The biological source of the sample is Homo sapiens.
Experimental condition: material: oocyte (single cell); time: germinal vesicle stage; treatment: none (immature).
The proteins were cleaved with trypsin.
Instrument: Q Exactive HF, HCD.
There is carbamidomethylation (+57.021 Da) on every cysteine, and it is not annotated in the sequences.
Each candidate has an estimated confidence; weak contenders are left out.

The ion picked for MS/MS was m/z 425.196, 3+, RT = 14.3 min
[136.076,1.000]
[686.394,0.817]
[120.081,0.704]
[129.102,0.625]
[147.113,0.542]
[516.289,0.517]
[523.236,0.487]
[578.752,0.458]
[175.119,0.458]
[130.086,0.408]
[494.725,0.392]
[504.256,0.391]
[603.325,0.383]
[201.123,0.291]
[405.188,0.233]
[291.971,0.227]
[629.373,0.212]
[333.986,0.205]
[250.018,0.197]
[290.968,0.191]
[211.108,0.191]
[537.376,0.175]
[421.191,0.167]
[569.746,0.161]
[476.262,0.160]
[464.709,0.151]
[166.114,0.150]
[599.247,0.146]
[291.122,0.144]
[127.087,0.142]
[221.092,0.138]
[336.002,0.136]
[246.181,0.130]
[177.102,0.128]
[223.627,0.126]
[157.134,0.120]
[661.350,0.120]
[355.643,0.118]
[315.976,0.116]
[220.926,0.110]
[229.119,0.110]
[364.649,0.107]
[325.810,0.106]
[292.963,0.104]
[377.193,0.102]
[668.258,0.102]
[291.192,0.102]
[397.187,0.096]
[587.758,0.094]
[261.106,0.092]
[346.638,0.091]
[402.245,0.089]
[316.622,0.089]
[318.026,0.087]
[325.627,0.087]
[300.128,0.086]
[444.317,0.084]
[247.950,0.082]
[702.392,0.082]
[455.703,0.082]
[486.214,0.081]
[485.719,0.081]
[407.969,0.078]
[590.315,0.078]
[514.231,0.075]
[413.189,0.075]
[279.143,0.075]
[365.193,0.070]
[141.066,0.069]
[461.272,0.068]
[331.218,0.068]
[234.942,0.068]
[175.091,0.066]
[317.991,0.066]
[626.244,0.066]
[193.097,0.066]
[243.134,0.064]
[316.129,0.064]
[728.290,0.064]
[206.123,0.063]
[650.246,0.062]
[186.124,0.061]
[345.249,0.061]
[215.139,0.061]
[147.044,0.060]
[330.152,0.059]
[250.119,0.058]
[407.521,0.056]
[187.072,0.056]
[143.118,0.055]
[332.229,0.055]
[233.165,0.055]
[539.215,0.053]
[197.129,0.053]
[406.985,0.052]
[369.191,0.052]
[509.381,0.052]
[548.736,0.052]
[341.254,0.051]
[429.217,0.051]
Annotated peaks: {"175.119": "y1 +R", "331.218": "y2 +R", "166.114": "y2++", "599.247": "y4 +ED(al)", "300.128": "y4++", "728.290": "y5 +E", "364.649": "y5++", "421.191": "y6++ +L", "494.725": "y7++ +F", "330.152": "y7+++", "523.236": "y8++ +G", "587.758": "y9++ +E", "229.119": "b2 +VE", "291.122": "y4-H2O++", "355.643": "y5-H2O++", "485.719": "y7-H2O++", "486.214": "y7-NH3++", "514.231": "y8-H2O++", "578.752": "y9-H2O++", "211.108": "b2-H2O", "201.123": "a2", "120.081": "Imm-F"}
First choice: VEGFLEEDRR plus an aluminium ion in place of three protons (+23.958 Da), site not determined, strong, 90%
Precursor neutral mass: 1272.566 Da